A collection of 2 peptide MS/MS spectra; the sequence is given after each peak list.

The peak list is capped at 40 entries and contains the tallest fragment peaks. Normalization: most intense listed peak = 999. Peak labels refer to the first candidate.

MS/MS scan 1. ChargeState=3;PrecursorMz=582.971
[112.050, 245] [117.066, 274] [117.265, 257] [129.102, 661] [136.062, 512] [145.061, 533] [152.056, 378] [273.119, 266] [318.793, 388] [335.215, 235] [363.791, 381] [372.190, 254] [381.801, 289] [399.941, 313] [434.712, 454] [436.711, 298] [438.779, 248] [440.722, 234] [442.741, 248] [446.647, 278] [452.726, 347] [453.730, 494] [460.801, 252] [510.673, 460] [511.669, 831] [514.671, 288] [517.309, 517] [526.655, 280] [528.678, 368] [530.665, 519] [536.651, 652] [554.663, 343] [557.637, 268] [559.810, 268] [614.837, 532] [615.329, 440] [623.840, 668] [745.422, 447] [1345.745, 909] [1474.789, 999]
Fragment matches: 517.309 [y4] | 745.422 [y6 +EV] | 559.810 [y10++] | 623.840 [y11++ +Q] | 1345.745 [y12 +V] | 1474.789 [y13 +E] | 145.061 [b2 +SG] | 273.119 [b3 +Q] | 614.837 [y11-H2O++] | 615.329 [y11-NH3++] | 117.066 [a2]
Leading candidate: SGQEVQSSAKEVTQLR, probability 0.90
Neutral mass: 1745.891 Da
Termini: one end was not made by the enzyme

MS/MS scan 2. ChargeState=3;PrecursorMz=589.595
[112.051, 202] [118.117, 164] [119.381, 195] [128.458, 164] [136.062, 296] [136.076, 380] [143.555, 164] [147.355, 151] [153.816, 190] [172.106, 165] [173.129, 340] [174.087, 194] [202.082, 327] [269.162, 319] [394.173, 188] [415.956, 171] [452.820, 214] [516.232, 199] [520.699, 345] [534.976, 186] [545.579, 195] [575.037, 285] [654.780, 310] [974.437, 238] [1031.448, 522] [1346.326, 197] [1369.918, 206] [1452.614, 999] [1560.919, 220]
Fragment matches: 974.437 [y12] | 1031.448 [y13 +G] | 654.780 [y16++ +GGY] | 1452.614 [y18 +SG] | 202.082 [b3 +GGS] | 516.232 [b7] | 174.087 [a3] | 136.076 [immonium Y]
Leading candidate: GGSISGGGYGSGGGKHSSGGGS, probability 0.90
Neutral mass: 1765.763 Da
Termini: one end was not made by the enzyme

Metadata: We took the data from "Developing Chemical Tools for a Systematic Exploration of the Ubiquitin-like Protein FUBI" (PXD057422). The sample derives from Homo sapiens. Protein cleavage by trypsin. Spectra were acquired on Orbitrap Exploris 480. The software merged each recognised isotope cluster into one peak at charge 1.